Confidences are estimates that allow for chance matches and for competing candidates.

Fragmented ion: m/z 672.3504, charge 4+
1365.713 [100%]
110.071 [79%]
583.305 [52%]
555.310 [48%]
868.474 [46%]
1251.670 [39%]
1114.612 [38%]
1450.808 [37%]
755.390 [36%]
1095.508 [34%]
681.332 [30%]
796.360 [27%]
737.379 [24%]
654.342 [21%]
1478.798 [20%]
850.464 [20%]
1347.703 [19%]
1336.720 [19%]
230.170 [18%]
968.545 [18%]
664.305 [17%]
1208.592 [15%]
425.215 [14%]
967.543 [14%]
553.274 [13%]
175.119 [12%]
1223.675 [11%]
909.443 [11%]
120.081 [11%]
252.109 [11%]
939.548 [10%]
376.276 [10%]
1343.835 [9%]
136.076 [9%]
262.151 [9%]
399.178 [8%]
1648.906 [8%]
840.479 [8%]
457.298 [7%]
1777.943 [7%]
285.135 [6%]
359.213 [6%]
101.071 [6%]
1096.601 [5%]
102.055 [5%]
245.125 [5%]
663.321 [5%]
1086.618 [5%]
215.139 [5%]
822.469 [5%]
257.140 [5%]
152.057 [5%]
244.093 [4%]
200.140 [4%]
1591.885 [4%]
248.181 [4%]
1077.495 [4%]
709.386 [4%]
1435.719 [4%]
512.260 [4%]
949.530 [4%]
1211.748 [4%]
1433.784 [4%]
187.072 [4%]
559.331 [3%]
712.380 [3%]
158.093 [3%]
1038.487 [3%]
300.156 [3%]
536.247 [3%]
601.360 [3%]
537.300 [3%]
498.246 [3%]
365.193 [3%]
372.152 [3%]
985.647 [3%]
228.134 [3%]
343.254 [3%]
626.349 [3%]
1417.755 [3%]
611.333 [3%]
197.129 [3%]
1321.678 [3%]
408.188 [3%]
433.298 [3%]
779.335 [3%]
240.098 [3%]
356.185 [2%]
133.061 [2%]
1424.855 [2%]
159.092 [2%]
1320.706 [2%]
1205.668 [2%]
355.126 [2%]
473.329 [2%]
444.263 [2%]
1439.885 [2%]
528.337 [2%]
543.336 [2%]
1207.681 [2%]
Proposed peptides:
1) (+229.16)-ESHATLVFHNLLGEIDQQYSR (confidence 0.99)
Calculated monoisotopic mass: 2685.3714 Da
Error: +0.4 ppm
Share of listed intensity explained: 87%
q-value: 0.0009
From protein: Signal transducer and activator of transcription 3 (STAT3, P40763)
Residues the ladder does not order: S2-H3
Fragment matches:
| m/z | ion |
|---|---|
| 101.071 | immonium Q |
| 102.055 | immonium E |
| 110.071 | immonium H |
| 120.081 | immonium F |
| 136.076 | immonium Y |
| 158.093 | y1-NH3+ |
| 175.119 | y1+ |
| 187.072 | GE internal |
| 197.129 | TL-H2O internal |
| 200.140 | NL-CO internal |
| 215.139 | TL internal |
| 228.134 | NL internal |
| 230.170 | whole tag |
| 244.093 | DQ internal |
| 245.125 | y2-NH3+ |
| 252.109 | HN internal |
| 257.140 | FH-CO internal |
| 262.151 | y2+ |
| 285.135 | FH internal |
| 300.156 | LGE internal |
| 359.213 | b1+ |
| 365.193 | HNL internal |
| 372.152 | DQQ internal |
| 399.178 | FHN internal |
| 408.188 | y3-NH3+ |
| 425.215 | y3+ |
| 498.246 | VFHN internal |
| 512.260 | FHNL internal |
| 536.247 | y4-NH3+ |
| 553.274 | y4+ |
| 555.310 | a3+ |
| 583.305 | b3+ |
| 626.349 | a4+ |
| 654.342 | b4+ |
| 663.321 | y5-H2O+ |
| 664.305 | y5-NH3+ |
| 681.332 | y5+ |
| 737.379 | b5-H2O+ |
| 755.390 | b5+ |
| 779.335 | y6-NH3+ |
| 796.360 | y6+ |
| 840.479 | a6+ |
| 850.464 | b6-H2O+ |
| 868.474 | b6+ |
| 909.443 | y7+ |
| 939.548 | a7+ |
| 949.530 | b7-H2O+ |
| 967.543 | b7+ |
| 1038.487 | y8+ |
| 1077.495 | y9-H2O+ |
| 1086.618 | a8+ |
| 1095.508 | y9+ |
| 1096.601 | b8-H2O+ |
| 1114.612 | b8+ |
| 1208.592 | y10+ |
| 1223.675 | a9+ |
| 1251.670 | b9+ |
| 1321.678 | y11+ |
| 1347.703 | b10-H2O+ |
| 1365.713 | b10+ |
| 1435.719 | y12+ |
| 1450.808 | a11+ |
| 1478.798 | b11+ |
| 1591.885 | b12+ |
| 1648.906 | b13+ |
| 1777.943 | b14+ |

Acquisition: The biological source of the sample is Homo sapiens. Conditions of this sample: material: esophageal biopsy; multiplexed: Barrett's esophagus, paired adjacent normal and non-Barrett's control biopsies. enzyme=trypsin. The instrument was Q Exactive HF-X. Processing: isotope clusters collapsed and converted to charge 1; other peaks left as measured.